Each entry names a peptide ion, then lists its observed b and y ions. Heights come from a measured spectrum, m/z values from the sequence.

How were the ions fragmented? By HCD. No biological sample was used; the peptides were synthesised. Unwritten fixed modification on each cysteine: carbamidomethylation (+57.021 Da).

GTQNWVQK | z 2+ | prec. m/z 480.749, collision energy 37
pic 147.113 intensité 100 = y1
pic 159.076 intensité 47 = b2
pic 275.171 intensité 73 = y2
pic 287.135 intensité 4 = b3
pic 374.240 intensité 64 = y3
pic 401.178 intensité 4 = b4
pic 560.319 intensité 33 = y4
pic 587.257 intensité 5 = b5
pic 674.362 intensité 32 = y5
pic 802.421 intensité 11 = y6

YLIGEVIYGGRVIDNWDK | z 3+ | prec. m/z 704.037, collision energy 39
pic 147.113 intensité 50 = y1
pic 262.140 intensité 52 = y2
pic 277.155 intensité 100 = b2
pic 448.219 intensité 15 = y3
pic 562.262 intensité 23 = y4
pic 661.828 intensité 14 = y11++
pic 677.289 intensité 11 = y5
pic 718.370 intensité 15 = y12++
pic 790.373 intensité 8 = y6
pic 832.426 intensité 12 = y14++
pic 860.936 intensité 15 = y15++
pic 889.441 intensité 5 = y7
pic 917.478 intensité 6 = y16++
pic 1102.564 intensité 7 = y9
pic 1159.585 intensité 56 = y10
pic 1322.649 intensité 49 = y11
pic 1435.733 intensité 19 = y12

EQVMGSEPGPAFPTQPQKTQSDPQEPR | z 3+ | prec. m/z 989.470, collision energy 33
pic 175.119 intensité 2 = y1
pic 258.108 intensité 30 = b2
pic 272.172 intensité 24 = y2
pic 357.177 intensité 13 = b3
pic 401.214 intensité 2 = y3
pic 488.217 intensité 1 = b4
pic 545.239 intensité 1 = b5
pic 593.297 intensité 1 = y10++
pic 626.326 intensité 100 = y5
pic 632.271 intensité 1 = b6
pic 657.326 intensité 1 = y11++
pic 705.852 intensité 5 = y12++
pic 741.353 intensité 2 = y6
pic 769.882 intensité 1 = y13++
pic 820.405 intensité 1 = y14++
pic 828.385 intensité 3 = y7
pic 868.932 intensité 9 = y15++
pic 942.466 intensité 4 = y16++
pic 956.443 intensité 3 = y8
pic 1026.511 intensité 3 = y18++
pic 1055.022 intensité 2 = y19++
pic 1057.491 intensité 9 = y9
pic 1103.548 intensité 12 = y20++
pic 1113.528 intensité 1 = b21++
pic 1168.069 intensité 1 = y21++
pic 1185.586 intensité 3 = y10
pic 1211.585 intensité 1 = y22++
pic 1240.096 intensité 1 = y23++
pic 1305.616 intensité 1 = y24++
pic 1313.644 intensité 1 = y11
pic 1410.697 intensité 17 = y12
pic 1538.756 intensité 1 = y13
pic 1639.803 intensité 1 = y14
pic 1736.856 intensité 10 = y15
pic 1883.925 intensité 1 = y16

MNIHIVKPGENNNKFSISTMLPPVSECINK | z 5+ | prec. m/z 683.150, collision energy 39
pic 147.113 intensité 36 = y1
pic 246.091 intensité 79 = b2
pic 261.156 intensité 54 = y2
pic 359.175 intensité 14 = b3
pic 374.240 intensité 13 = y3
pic 473.737 intensité 27 = y8++
pic 496.234 intensité 77 = b4
pic 522.263 intensité 100 = y9++
pic 534.270 intensité 31 = y4
pic 560.303 intensité 7 = b10++
pic 609.318 intensité 68 = b5
pic 617.324 intensité 4 = b11++
pic 644.325 intensité 5 = y11++
pic 646.340 intensité 6 = b17+++
pic 663.313 intensité 16 = y5
pic 674.346 intensité 13 = b12++
pic 675.351 intensité 6 = b18+++
pic 708.386 intensité 50 = b6
pic 731.367 intensité 17 = b13++
pic 750.345 intensité 64 = y6
pic 795.414 intensité 10 = b14++
pic 836.481 intensité 12 = b7
pic 849.413 intensité 21 = y7
pic 868.949 intensité 7 = b15++
pic 912.465 intensité 10 = b16++
pic 946.466 intensité 70 = y8
pic 1043.519 intensité 34 = y9
pic 1119.598 intensité 6 = b10

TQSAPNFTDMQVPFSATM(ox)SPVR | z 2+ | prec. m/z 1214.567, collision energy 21
pic 175.119 intensité 5 = y1
pic 371.240 intensité 6 = y3
pic 388.183 intensité 4 = b4
pic 458.272 intensité 4 = y4
pic 599.278 intensité 2 = b6
pic 706.355 intensité 6 = y6
pic 746.347 intensité 4 = b7
pic 777.392 intensité 3 = y7
pic 847.394 intensité 5 = b8
pic 864.424 intensité 5 = y8
pic 962.421 intensité 7 = b9
pic 1020.979 intensité 62 = y18++
pic 1056.498 intensité 12 = y19++
pic 1093.462 intensité 4 = b10
pic 1100.014 intensité 13 = y20++
pic 1108.546 intensité 100 = y10
pic 1207.614 intensité 15 = y11
pic 1221.521 intensité 6 = b11
pic 1320.589 intensité 45 = b12
pic 1335.673 intensité 9 = y12
pic 1466.713 intensité 4 = y13
pic 1564.710 intensité 2 = b14
pic 1581.740 intensité 6 = y14
pic 1682.788 intensité 6 = y15
pic 1722.779 intensité 3 = b16
pic 1829.856 intensité 2 = y16

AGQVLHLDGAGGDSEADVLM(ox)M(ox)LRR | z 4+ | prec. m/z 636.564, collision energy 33
pic 129.066 intensité 98 = b2
pic 175.119 intensité 47 = y1
pic 257.124 intensité 98 = b3
pic 356.193 intensité 16 = b4
pic 417.727 intensité 8 = b8++
pic 426.233 intensité 16 = y6++
pic 469.277 intensité 13 = b5
pic 475.767 intensité 48 = y7++
pic 533.281 intensité 30 = y8++
pic 568.799 intensité 86 = y9++
pic 596.291 intensité 14 = b13++
pic 606.336 intensité 30 = b6
pic 633.321 intensité 46 = y10++
pic 646.640 intensité 8 = y18+++
pic 676.837 intensité 87 = y11++
pic 692.326 intensité 90 = y19+++
pic 719.420 intensité 20 = b7
pic 730.021 intensité 26 = y20+++
pic 734.350 intensité 38 = y12++
pic 738.375 intensité 10 = y5
pic 762.861 intensité 47 = y13++
pic 763.044 intensité 34 = y21+++
pic 791.372 intensité 100 = y14++
pic 824.737 intensité 45 = y23+++
pic 826.890 intensité 16 = y15++
pic 834.447 intensité 21 = b8
pic 855.401 intensité 69 = y16++
pic 891.468 intensité 35 = b9
pic 912.914 intensité 79 = y17++
pic 962.505 intensité 16 = b10
pic 969.456 intensité 67 = y18++
pic 1037.986 intensité 12 = y19++

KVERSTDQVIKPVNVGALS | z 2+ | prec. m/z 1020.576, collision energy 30
pic 446.261 intensité 4 = y5
pic 513.314 intensité 4 = b4
pic 522.278 intensité 8 = b9++
pic 560.304 intensité 4 = y6
pic 578.820 intensité 10 = b10++
pic 642.867 intensité 8 = b11++
pic 659.372 intensité 3 = y7
pic 691.394 intensité 9 = b12++
pic 740.928 intensité 20 = b13++
pic 756.425 intensité 46 = y8
pic 797.949 intensité 18 = b14++
pic 816.421 intensité 69 = b7
pic 847.483 intensité 36 = b15++
pic 875.994 intensité 14 = b16++
pic 884.520 intensité 32 = y9
pic 911.513 intensité 53 = b17++
pic 944.480 intensité 12 = b8
pic 968.055 intensité 79 = b18++
pic 997.604 intensité 11 = y10
pic 1043.548 intensité 27 = b9
pic 1156.632 intensité 69 = b10
pic 1224.731 intensité 8 = y12
pic 1284.727 intensité 100 = b11
pic 1480.848 intensité 6 = b13

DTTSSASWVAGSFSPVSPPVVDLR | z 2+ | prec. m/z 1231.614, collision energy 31
pic 175.119 intensité 8 = y1
pic 288.203 intensité 58 = y2
pic 403.230 intensité 13 = y3
pic 502.298 intensité 12 = y4
pic 563.231 intensité 7 = b6
pic 650.263 intensité 6 = b7
pic 698.420 intensité 9 = y6
pic 795.472 intensité 100 = y7
pic 836.342 intensité 6 = b8
pic 882.504 intensité 40 = y8
pic 935.411 intensité 10 = b9
pic 1006.448 intensité 5 = b10
pic 1078.625 intensité 68 = y10
pic 1165.658 intensité 43 = y11
pic 1312.726 intensité 17 = y12
pic 1399.758 intensité 21 = y13
pic 1456.779 intensité 45 = y14
pic 1527.817 intensité 56 = y15
pic 1626.885 intensité 23 = y16

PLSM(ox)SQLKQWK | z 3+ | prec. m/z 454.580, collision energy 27
pic 147.113 intensité 10 = y1
pic 211.144 intensité 15 = b2
pic 295.176 intensité 1 = y4++
pic 298.176 intensité 2 = b3
pic 333.192 intensité 10 = y2
pic 351.719 intensité 2 = y5++
pic 415.748 intensité 1 = y6++
pic 445.212 intensité 4 = b4
pic 459.264 intensité 7 = y7++
pic 461.251 intensité 8 = y3
pic 515.273 intensité 3 = b9++
pic 532.244 intensité 1 = b5
pic 532.781 intensité 8 = y8++
pic 576.298 intensité 100 = y9++
pic 589.346 intensité 13 = y4
pic 608.313 intensité 3 = b10++
pic 632.840 intensité 64 = y10++
pic 660.302 intensité 3 = b6
pic 702.430 intensité 11 = y5
pic 773.386 intensité 2 = b7
pic 830.488 intensité 2 = y6
pic 901.481 intensité 2 = b8
pic 917.520 intensité 9 = y7
pic 1029.540 intensité 1 = b9
pic 1064.556 intensité 1 = y8

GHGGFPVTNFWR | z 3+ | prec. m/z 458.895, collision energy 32
pic 175.119 intensité 17 = y1
pic 195.088 intensité 14 = b2
pic 252.109 intensité 3 = b3
pic 254.637 intensité 1 = y3++
pic 277.130 intensité 37 = b6++
pic 309.131 intensité 7 = b4
pic 361.198 intensité 15 = y2
pic 377.188 intensité 1 = b8++
pic 456.199 intensité 100 = b5
pic 460.243 intensité 1 = y7++
pic 508.267 intensité 22 = y3
pic 553.252 intensité 7 = b6
pic 622.310 intensité 33 = y4
pic 652.320 intensité 10 = b7
pic 723.357 intensité 74 = y5
pic 753.368 intensité 1 = b8
pic 822.426 intensité 5 = y6
pic 867.411 intensité 1 = b9
pic 919.478 intensité 1 = y7

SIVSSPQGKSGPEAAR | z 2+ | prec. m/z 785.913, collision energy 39
pic 175.119 intensité 25 = y1
pic 201.123 intensité 78 = b2
pic 300.192 intensité 18 = b3
pic 317.193 intensité 21 = y3
pic 387.224 intensité 4 = b4
pic 408.222 intensité 3 = y8++
pic 436.733 intensité 4 = y9++
pic 543.289 intensité 10 = y5
pic 549.289 intensité 27 = y11++
pic 592.805 intensité 8 = y12++
pic 600.310 intensité 22 = y6
pic 636.321 intensité 4 = y13++
pic 685.855 intensité 4 = y14++
pic 687.342 intensité 55 = y7
pic 815.437 intensité 16 = y8
pic 872.458 intensité 62 = y9
pic 1000.517 intensité 19 = y10
pic 1097.570 intensité 100 = y11
pic 1184.602 intensité 22 = y12
pic 1254.632 intensité 7 = b13
pic 1271.634 intensité 39 = y13
pic 1370.702 intensité 12 = y14

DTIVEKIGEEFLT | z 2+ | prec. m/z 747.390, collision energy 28
pic 120.066 intensité 62 = y1
pic 217.082 intensité 48 = b2
pic 233.150 intensité 67 = y2
pic 330.166 intensité 52 = b3
pic 429.234 intensité 100 = b4
pic 557.785 intensité 29 = b10++
pic 558.277 intensité 25 = b5
pic 631.319 intensité 23 = b11++
pic 799.456 intensité 32 = b7
pic 936.504 intensité 25 = y8
pic 1065.546 intensité 47 = y9
pic 1114.563 intensité 91 = b10
pic 1164.615 intensité 46 = y10
pic 1261.631 intensité 78 = b11